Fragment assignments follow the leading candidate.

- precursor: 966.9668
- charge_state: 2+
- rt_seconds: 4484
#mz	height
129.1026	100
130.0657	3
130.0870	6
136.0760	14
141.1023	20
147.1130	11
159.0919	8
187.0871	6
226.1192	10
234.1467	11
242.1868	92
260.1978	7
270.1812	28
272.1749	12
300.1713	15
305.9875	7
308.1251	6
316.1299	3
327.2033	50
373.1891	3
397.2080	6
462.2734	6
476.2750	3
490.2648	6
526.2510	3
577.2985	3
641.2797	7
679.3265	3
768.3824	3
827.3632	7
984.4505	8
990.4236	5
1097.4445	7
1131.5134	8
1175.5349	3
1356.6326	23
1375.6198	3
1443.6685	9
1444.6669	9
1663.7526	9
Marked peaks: 129.1026: a1 | 130.0870: y1-17 | 136.0760: Y immonium | 147.1130: y1 | 226.1192: int PQ | 242.1868: a2 | 260.1978: y2 | 270.1812: b2 | 308.1251: int GYS | 327.2033: b3 | 373.1891: int PQF | 462.2734: a4 | 476.2750: y4 | 490.2648: b4 | 577.2985: b5 | 768.3824: y6 | 984.4505: y8 | 1131.5134: y9 | 1356.6326: y11 | 1443.6685: y12 | 1444.6669: y12 13C | 1663.7526: y14
Shortlist: {"[+57.0215]-VLGYSPQFSEYETDIK": "likely"}
Measured neutral mass: 1931.919 Da

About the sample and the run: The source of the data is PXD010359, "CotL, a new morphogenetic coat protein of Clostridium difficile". The sample comes from Clostridioides difficile 630. Sample details: strain: 630; material: spores; extract: total spore proteins, urea 8 M. Protease: trypsin. For these measurements the instrument was Q Exactive HF and fragmentation was done by HCD.